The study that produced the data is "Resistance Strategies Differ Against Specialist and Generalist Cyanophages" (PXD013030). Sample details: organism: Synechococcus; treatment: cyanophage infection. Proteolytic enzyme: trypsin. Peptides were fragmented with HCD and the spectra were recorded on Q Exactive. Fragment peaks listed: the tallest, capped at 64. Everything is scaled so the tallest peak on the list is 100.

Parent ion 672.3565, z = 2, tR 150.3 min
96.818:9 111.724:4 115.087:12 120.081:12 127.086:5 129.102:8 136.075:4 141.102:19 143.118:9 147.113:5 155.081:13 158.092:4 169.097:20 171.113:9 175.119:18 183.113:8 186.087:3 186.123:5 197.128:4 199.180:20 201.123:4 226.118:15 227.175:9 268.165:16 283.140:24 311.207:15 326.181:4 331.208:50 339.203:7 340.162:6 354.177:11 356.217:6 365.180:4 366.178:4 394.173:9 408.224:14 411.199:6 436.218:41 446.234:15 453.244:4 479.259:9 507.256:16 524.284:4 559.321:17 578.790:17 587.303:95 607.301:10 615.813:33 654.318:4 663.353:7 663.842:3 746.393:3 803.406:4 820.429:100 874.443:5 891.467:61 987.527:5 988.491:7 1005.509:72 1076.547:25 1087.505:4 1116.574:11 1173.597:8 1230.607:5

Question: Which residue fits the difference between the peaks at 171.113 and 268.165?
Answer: The interval measures 97.052 and matches proline (P), residue mass 97.053.

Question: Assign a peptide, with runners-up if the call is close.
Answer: LGPANAFNLDGVR
Posterior probability: 0.99
Also possible: nothing close

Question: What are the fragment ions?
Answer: 120.081 imm. F, 127.086 int. GP-28, 141.102 int. PA-28, 143.118 a(2), 155.081 int. GP, 158.092 y(1)-17, 169.097 int. PA, 171.113 b(2), 175.119 y(1), 186.087 int. AN, 226.118 int. GPA, 268.165 b(3), 283.140 int. PAN, 311.207 a(4), 331.208 y(3), 339.203 b(4), 340.162 int. GPAN, 354.177 int. PANA, 436.218 b(5)-17, 446.234 y(4), 453.244 b(5), 507.256 b(6)-17, 524.284 b(6), 559.321 y(5), 578.790 y(11)-17^2, 587.303 y(11)^2, 607.301 y(12)-17^2, 615.813 y(12)^2, 654.318 b(7)-17, 663.353 p-18^2, 663.842 p-17^2, 803.406 y(7)-17, 820.429 y(7), 874.443 y(8)-17, 891.467 y(8), 988.491 y(9)-17, 1005.509 y(9), 1076.547 y(10), 1173.597 y(11)